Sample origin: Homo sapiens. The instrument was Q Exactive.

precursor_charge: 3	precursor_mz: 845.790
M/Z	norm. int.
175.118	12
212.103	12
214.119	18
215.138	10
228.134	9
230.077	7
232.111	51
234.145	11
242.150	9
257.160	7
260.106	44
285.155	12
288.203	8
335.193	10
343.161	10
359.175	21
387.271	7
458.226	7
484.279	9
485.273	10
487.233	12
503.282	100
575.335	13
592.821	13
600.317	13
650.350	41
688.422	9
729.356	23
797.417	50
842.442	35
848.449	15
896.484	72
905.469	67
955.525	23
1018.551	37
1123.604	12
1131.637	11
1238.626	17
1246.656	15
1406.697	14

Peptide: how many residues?
Number of residues: 22.

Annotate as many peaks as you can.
{"int. TI": 215.138, "int. VQ": 228.134, "int. DN": 230.077, "a2": 232.111, "y2": 234.145, "int. QL": 242.150, "b2": 260.106, "y3": 335.193, "int. IDN": 343.161, "b3": 359.175, "int. QTID": 458.226, "int. QLEL": 484.279, "y5-H2O": 485.273, "b4": 487.233, "y5": 503.282, "b5": 600.317, "y6": 650.350, "b6": 729.356, "y7": 797.417, "b7": 842.442, "y8": 896.484, "b8": 955.525, "y10": 1123.604}

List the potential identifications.
C(+57.02)VVQLELIQTIDNIVFFPATSK [confident]

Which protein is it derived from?
Brefeldin A-inhibited guanine nucleotide-exchange protein 1 (ARFGEF1, Q9Y6D6), residues 1621 to 1642.

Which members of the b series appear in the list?
b2, b3, b4, b5, b6, b7 and b8.

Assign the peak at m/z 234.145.
The ion at m/z 234.145 is y2, corresponding to the last 2 residues (SK), charge 1+.

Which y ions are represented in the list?
y2, y3, y5, y6, y7, y8 and y10.